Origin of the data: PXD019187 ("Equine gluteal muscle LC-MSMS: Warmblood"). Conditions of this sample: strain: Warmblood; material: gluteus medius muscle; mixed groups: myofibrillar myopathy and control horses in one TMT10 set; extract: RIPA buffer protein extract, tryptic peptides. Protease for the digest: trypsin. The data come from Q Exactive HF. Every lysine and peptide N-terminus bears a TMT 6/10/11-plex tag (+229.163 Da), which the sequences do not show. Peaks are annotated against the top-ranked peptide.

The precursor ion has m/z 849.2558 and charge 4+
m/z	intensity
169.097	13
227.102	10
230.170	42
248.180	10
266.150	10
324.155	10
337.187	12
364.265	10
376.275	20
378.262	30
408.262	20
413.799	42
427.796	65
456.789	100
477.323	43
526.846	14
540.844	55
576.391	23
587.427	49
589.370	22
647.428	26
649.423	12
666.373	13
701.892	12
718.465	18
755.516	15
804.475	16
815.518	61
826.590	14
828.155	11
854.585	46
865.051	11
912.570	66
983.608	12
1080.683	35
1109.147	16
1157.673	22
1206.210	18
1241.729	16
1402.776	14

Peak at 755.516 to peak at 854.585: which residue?
Subtraction gives 99.069, which matches the residue mass of valine (V) (99.068).

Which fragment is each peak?
169.097: int. PA; 227.102: int. PE; 230.170: tag ion; 266.150: int. APP; 324.155: int. PEP; 337.187: int. APPA; 376.275: y1; 378.262: b3++; 408.262: y6++; 427.796: b4++; 456.789: y7++; 477.323: y2; 540.844: b6++; 576.391: y3; 587.427: b1; 589.370: b7++; 647.428: y4; 649.423: int. PPPK; 718.465: y5; 755.516: b3; 804.475: b16+++; 815.518: y6; 826.590: a4; 828.155: b17+++; 854.585: b4; 865.051: b10++; 912.570: y7; 983.608: y8; 1080.683: b6; 1109.147: y17++; 1157.673: y18++; 1206.210: b16++; 1241.729: b17++

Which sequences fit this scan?
KPAVPEPPPKPVEEVEAPPAAVTK
Probability: 99%

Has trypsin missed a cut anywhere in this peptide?
None.

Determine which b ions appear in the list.
b1, b3, b4, b6, b7, b10, b16 and b17.

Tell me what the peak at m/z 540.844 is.
m/z: 540.844 | Ion: b6++ | Description: the first 6 residues (KPAVPE), charge 2+